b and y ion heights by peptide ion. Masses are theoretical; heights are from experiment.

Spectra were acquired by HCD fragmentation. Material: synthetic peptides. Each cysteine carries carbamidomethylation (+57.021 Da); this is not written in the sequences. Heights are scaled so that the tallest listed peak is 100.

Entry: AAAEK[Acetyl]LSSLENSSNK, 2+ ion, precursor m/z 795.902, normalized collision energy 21
143.081 2 b2
147.113 3 y1
214.119 5 b3
261.156 5 y2
343.161 11 b4
348.188 9 y3
435.220 12 y4
513.267 36 b5
549.263 19 y5
624.825 9 y11++
626.351 52 b6
678.305 28 y6
689.346 20 y12++
713.383 16 b7
724.865 32 y13++
760.384 4 y14++
791.389 15 y7
800.415 6 b8
878.421 36 y8
913.499 7 b9
965.453 100 y9
1042.542 10 b10
1078.537 56 y10
1156.584 4 b11
1243.616 5 b12
1248.643 20 y11
1330.649 2 b13
1377.686 3 y12
1444.691 3 b14

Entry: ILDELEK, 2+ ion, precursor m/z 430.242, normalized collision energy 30
147.113 15 y1
227.175 15 b2
276.155 21 y2
342.202 1 b3
373.700 1 y6++
389.239 18 y3
471.245 5 b4
518.282 17 y4
633.309 100 y5
746.393 97 y6

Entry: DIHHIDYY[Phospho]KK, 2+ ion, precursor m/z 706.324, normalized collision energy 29
147.113 19 y1
275.208 18 y2
366.177 100 b3
503.236 35 b4
523.739 42 y7++
592.268 100 y8++
616.320 26 b5
648.810 35 y9++
681.301 23 y4
731.347 33 b6
796.328 36 y5
894.410 15 b7
909.412 59 y6
1046.471 83 y7
1137.440 25 b8

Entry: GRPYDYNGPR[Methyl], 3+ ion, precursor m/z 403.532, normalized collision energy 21
143.597 1 y2++
172.108 4 y3++
189.135 7 y1
214.130 12 b2
229.130 5 y4++
286.187 17 y2
295.140 18 b5++
310.661 6 y5++
343.209 64 y3
376.672 20 b6++
433.693 14 b7++
457.252 64 y4
462.204 4 b8++
474.246 12 b4
498.233 2 y8++
589.273 100 b5
620.315 8 y5
752.336 23 b6

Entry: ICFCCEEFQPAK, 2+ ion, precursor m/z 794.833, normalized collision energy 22
147.113 9 y1
218.150 4 y2
274.122 82 b2
315.203 100 y3
421.190 18 b3
443.261 14 y4
581.221 8 b4
584.742 4 y9++
590.330 14 y5
658.276 27 y10++
719.372 12 y6
738.291 56 y11++
741.252 3 b5
848.415 12 y7
870.294 5 b6
999.337 8 b7
1008.445 25 y8
1146.405 10 b8
1168.476 37 y9
1274.464 31 b9
1315.545 86 y10
1442.554 4 b11
1475.575 3 y11